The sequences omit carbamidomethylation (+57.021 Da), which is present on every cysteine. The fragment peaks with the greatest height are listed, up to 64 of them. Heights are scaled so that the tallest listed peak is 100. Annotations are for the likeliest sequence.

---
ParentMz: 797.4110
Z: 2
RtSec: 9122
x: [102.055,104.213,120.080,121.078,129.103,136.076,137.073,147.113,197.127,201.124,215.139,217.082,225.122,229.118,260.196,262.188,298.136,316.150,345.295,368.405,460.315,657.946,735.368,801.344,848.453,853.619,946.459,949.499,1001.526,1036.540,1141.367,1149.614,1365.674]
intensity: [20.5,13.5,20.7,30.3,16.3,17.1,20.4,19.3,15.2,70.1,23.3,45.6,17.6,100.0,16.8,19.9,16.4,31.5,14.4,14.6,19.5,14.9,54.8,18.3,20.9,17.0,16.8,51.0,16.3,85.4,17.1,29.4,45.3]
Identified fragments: [(147.113, "y1 +K"), (260.196, "y2 +L"), (460.315, "y4 +SI"), (735.368, "y6 +CD"), (848.453, "y7 +I"), (949.499, "y8 +T"), (1036.540, "y9 +S"), (1149.614, "y10 +L"), (1365.674, "y12 +SE"), (229.118, "b2 +VE"), (316.150, "b3 +S"), (129.103, "y1-H2O"), (298.136, "b3-H2O"), (201.124, "a2"), (197.127, "int(TI-H2O)"), (215.139, "int(TI)"), (217.082, "int(ES)"), (102.055, "E immonium")]
Matches:
* VESELSTICDSILK | 0.99
PTMs: only the fixed ones
Elemental formula: C67H116N16O26S
Precursor mass error: +6.7 ppm
Share of listed intensity explained: 72%
Cleavages seen: 10 of 13
Measured neutral mass: 1592.807 Da
Order not shown by the fragments: V1-E2, C9-D10, S11-I12

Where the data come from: Taxon: Physcomitrium patens. 15N metabolic labelling of protonema, mill homogenisation, SDS extraction, FASP tryptic digestion; nanoLC C18 50 cm gradient on Q Exactive Plus, positive mode, top-12 HCD data-dependent acquisition. Sample details: material: protonema; treatment: low light; mixed genotypes: wild type background (plastid roGFP2 sensor line) and gr1 knockout. Enzymatic digestion was performed using trypsin. Spectra were acquired by HCD fragmentation.